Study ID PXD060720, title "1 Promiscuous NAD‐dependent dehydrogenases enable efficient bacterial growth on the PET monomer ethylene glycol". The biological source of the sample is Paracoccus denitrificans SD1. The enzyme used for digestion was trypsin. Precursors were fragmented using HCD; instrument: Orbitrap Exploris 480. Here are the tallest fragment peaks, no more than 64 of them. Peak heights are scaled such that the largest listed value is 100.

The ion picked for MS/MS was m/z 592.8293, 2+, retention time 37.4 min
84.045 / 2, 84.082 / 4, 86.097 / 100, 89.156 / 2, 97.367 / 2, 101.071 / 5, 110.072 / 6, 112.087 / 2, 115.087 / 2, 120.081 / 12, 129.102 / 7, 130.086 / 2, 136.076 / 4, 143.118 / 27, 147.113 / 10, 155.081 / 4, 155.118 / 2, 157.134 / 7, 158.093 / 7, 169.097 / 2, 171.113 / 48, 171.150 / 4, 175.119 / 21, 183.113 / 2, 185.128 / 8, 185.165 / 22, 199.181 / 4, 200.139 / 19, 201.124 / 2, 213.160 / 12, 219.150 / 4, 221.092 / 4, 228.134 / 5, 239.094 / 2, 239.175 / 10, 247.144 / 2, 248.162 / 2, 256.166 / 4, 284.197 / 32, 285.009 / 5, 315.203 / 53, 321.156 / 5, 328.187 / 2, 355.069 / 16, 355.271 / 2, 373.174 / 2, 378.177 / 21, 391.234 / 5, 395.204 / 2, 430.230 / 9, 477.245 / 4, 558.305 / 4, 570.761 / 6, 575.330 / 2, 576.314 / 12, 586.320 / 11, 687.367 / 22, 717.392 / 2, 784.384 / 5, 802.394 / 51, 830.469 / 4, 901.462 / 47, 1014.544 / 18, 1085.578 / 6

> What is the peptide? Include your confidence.
VAIVDTGVDPAK, probability 99%

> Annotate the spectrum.
84.082 (immonium K-NH3); 86.097 (immonium L/I); 129.102 (y1-H2O); 130.086 (y1-NH3); 143.118 (a2); 147.113 (y1); 157.134 (int(AI-CO)); 169.097 (int(PA)); 171.113 (b2); 185.128 (int(AI)); 185.165 (int(IV-CO)); 200.139 (y2-H2O); 201.124 (y2-NH3); 213.160 (int(IV)); 284.197 (b3); 315.203 (y3); 328.187 (int(IVD)); 373.174 (int(VDTG)); 430.230 (y4); 586.320 (y6); 687.367 (y7); 784.384 (y8-H2O); 802.394 (y8); 901.462 (y9); 1014.544 (y10); 1085.578 (y11)

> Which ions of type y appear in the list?
y1, y3, y4, y6, y7, y8, y9, y10 and y11.

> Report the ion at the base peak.
The m/z 86.097 peak is immonium L/I, meaning the immonium ion of leucine or isoleucine.

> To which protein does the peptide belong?
Fervidolysin, Serine peptidase, MEROPS family S08A (Pden_0950, A1B0L7), residues 254 to 265.